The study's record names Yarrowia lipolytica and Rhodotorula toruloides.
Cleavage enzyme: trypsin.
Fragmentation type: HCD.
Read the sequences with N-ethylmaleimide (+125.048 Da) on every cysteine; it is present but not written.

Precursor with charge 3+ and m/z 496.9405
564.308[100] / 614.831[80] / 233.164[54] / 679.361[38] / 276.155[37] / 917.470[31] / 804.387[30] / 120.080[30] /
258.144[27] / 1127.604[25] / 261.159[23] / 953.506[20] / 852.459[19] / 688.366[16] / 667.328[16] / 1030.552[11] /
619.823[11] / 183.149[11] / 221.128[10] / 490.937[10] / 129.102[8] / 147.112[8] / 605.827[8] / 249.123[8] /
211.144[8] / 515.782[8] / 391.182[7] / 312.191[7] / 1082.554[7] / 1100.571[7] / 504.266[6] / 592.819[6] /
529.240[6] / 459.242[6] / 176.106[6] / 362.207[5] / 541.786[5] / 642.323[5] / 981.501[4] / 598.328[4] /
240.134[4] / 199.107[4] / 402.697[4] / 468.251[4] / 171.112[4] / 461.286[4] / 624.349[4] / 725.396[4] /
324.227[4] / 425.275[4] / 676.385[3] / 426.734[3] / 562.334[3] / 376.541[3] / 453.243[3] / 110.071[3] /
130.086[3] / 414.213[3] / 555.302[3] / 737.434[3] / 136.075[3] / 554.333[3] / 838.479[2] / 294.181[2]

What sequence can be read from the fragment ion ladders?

The precursor ion at m/z 496.9405 carries charge 3+, so its neutral mass is 1487.800 Da.

y ladder, read from the C-terminal end, beginning with water plus a proton (19.018):
y1 147.112: +128.094 = K
y2 276.155: +129.043 = E
y3 391.182: +115.027 = D
y4 504.266: +113.084 = L/I
y5 667.328: +163.062 = Y
y6 804.387: +137.059 = H
y7 917.470: +113.083 = L/I
y8 1030.552: +113.082 = L/I
y9 1127.604: +97.052 = P
Last y ion to MH+: 361.20 = a gap of unknown composition

From the N-terminus, the b series, with one proton (1.007) as its origin:
b2 261.159: +260.152 = a gap that could be F + L/I
b3 362.207: +101.048 = T

These steps get as far as [gap 260.152]TPLLHYLDEK, leaving the gaps open. Each L may be isoleucine.

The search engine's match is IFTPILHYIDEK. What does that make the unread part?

Gap 260.152 -> IF (260.152)
Its calculated mass is 1487.802 Da, and the precursor gives 1487.800.

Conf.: very high, 99%
Peak annotations: 110.07 -> imm. H | 120.08 -> imm. F | 129.10 -> y1-H2O | 130.09 -> y1-NH3 | 136.08 -> imm. Y | 147.11 -> y1 | 171.11 -> int TP-CO | 183.15 -> int PI-CO | 199.11 -> int TP | 211.14 -> int PI | 221.13 -> int FT-CO | 233.16 -> a2 | 249.12 -> int FT | 258.14 -> y2-H2O | 261.16 -> b2 | 276.16 -> y2 | 294.18 -> int TPI-H2O | 312.19 -> int TPI | 324.23 -> int PIL | 362.21 -> b3 | 376.54 -> y9³⁺ | 391.18 -> y3 | 402.70 -> y6²⁺ | 414.21 -> int LHY | 425.28 -> int TPIL | 459.24 -> y7²⁺ | 461.29 -> int PILH | 490.94 -> precursor-H2O³⁺ | 504.27 -> y4 | 515.78 -> y8²⁺ | 529.24 -> int HYID | 554.33 -> b5-H2O | 555.30 -> y9-H2O²⁺ | 564.31 -> y9²⁺ | 598.33 -> b10-H2O²⁺ | 605.83 -> y10-H2O²⁺ | 614.83 -> y10²⁺ | 624.35 -> int PILHY | 667.33 -> y5 | 679.36 -> y11-H2O²⁺ | 688.37 -> y11²⁺ | 737.43 -> int PILHYI | 804.39 -> y6 | 917.47 -> y7 | 1030.55 -> y8 | 1127.60 -> y9